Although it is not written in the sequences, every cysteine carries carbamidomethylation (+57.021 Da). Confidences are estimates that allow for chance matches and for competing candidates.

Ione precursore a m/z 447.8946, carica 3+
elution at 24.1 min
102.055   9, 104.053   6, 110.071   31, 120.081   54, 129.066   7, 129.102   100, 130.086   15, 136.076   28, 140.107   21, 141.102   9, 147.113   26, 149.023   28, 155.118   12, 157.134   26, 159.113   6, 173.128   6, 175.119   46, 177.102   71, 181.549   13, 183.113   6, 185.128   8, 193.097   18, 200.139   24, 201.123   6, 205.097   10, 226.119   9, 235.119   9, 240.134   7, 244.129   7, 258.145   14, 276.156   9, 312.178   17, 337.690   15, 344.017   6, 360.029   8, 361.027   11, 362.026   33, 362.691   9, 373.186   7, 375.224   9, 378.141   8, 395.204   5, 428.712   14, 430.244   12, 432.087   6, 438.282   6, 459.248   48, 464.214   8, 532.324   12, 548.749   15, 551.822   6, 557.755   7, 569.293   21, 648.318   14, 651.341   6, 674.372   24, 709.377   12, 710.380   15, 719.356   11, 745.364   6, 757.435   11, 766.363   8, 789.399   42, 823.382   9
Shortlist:
- GFGYKN(deam)SKFHR (secure)
Mods: deamidation on N6
Elemental formula: C62H88N18O16
Calculated mass: 1340.6626 Da
Share of listed intensity explained: 39%
Bond coverage: 6 of 10
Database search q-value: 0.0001
Organism: Homo sapiens
Neutral mass: 1340.662 Da
Residues the ladder does not order: G1-F2, G3-K5, S7-K8
Interpreted peaks:
110.07  H immonium
120.08  F immonium
136.08  Y immonium
175.12  y(1)
177.10  a(2)
205.10  b(2)
312.18  y(2)
337.69  y(5)(2+)
395.20  y(6)(2+)
459.25  y(3)
464.21  internal GYKN(deam)
569.29  y(9)(2+)
674.37  y(5)
789.40  y(6)

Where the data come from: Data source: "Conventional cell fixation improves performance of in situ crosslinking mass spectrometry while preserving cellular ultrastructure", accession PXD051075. Species in the dataset: Escherichia coli and Homo sapiens. The sample: strain: A549; material: cells; treatment: no fixation; dose: 1 mM labeling reagent; time: 30 min labeling; medium: Ham's F-12K with 10% FBS. Digest: trypsin. Instrument: Orbitrap Eclipse (fragmentation by HCD).